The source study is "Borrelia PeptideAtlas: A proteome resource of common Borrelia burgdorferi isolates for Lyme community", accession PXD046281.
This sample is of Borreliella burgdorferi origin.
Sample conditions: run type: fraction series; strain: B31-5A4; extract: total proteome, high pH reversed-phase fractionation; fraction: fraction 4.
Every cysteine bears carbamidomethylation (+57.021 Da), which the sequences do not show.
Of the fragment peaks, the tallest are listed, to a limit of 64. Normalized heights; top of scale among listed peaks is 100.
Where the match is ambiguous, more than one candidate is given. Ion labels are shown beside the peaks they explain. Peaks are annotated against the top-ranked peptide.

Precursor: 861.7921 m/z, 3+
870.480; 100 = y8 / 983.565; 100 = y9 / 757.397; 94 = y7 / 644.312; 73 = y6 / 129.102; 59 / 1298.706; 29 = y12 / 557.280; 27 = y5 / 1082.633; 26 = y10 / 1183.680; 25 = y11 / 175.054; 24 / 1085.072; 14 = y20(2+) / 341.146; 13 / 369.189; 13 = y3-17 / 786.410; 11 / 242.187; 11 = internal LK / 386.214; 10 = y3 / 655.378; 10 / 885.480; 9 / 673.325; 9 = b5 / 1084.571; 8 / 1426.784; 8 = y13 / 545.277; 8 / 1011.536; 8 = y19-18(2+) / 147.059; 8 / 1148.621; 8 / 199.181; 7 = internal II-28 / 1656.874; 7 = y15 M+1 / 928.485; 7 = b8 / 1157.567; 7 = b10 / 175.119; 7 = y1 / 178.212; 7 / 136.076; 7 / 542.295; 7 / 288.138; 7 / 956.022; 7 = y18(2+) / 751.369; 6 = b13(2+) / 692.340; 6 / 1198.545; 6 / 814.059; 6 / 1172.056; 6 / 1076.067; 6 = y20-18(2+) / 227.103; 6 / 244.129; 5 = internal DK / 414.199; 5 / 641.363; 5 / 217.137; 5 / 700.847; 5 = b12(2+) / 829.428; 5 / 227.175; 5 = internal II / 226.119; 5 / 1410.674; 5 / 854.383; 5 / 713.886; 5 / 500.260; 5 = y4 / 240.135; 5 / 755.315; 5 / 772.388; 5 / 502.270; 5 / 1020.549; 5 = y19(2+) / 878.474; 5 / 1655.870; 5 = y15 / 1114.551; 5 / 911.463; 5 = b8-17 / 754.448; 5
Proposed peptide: [+42.0106]-MLKEQ[+0.9840]GVVNDKDTVIIISGNPNR (confidence 90%)
PTMs: acetylation on the N-terminus and deamidation on Q5 | Molecular formula: C110H187N31O38S | Calculated monoisotopic mass: 2582.3374 Da | Precursor mass error: +6.6 ppm | Backbone bonds with an ion: 16 of 22 | Stretches of unproven order: M1-K3, G6-V8, N9-D10, P21-N22